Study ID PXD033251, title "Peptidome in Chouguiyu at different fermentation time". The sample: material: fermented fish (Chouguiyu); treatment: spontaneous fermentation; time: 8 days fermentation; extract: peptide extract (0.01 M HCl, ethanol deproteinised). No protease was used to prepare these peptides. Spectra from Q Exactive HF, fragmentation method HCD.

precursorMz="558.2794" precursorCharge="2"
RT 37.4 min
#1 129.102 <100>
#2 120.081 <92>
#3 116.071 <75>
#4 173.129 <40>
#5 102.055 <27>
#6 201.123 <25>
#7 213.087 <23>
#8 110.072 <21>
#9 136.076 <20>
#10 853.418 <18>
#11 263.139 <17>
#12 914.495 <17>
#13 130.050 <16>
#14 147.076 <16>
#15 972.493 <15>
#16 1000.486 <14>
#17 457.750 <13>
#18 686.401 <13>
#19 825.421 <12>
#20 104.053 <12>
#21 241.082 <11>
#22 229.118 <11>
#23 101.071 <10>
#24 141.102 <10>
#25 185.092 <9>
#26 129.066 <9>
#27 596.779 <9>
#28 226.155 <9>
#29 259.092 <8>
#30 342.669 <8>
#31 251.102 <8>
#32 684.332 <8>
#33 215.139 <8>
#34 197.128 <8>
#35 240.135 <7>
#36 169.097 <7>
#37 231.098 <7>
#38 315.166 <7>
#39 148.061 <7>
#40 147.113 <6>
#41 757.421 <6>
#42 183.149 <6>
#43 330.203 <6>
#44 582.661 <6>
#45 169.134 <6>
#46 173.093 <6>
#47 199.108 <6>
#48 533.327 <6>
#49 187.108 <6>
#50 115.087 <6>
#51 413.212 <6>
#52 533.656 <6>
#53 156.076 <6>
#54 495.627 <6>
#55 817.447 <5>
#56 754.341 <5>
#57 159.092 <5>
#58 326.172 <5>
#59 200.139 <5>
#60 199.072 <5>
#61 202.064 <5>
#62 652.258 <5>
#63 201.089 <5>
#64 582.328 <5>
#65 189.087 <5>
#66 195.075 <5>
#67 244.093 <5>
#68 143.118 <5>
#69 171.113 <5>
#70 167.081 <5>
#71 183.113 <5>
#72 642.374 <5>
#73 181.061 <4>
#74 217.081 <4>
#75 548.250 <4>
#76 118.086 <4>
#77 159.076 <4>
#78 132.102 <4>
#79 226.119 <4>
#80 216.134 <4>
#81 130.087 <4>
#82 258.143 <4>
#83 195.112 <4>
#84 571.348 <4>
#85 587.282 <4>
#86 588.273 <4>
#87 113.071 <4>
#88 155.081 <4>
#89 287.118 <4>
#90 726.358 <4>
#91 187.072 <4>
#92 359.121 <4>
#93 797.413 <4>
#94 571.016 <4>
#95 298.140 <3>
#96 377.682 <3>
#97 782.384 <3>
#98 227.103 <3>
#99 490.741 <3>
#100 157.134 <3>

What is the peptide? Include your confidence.
AGDDAPRAVFP (confidence 0.99)

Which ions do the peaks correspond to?
120.081 = imm(F) | 116.071 = y1 | 853.418 = b9 | 263.139 = y2 | 972.493 = a10 | 1000.486 = b10 | 686.401 = y6 | 825.421 = a9 | 101.071 = a2 | 129.066 = b2 | 244.093 = b3 | 359.121 = b4 | 377.682 = b8^2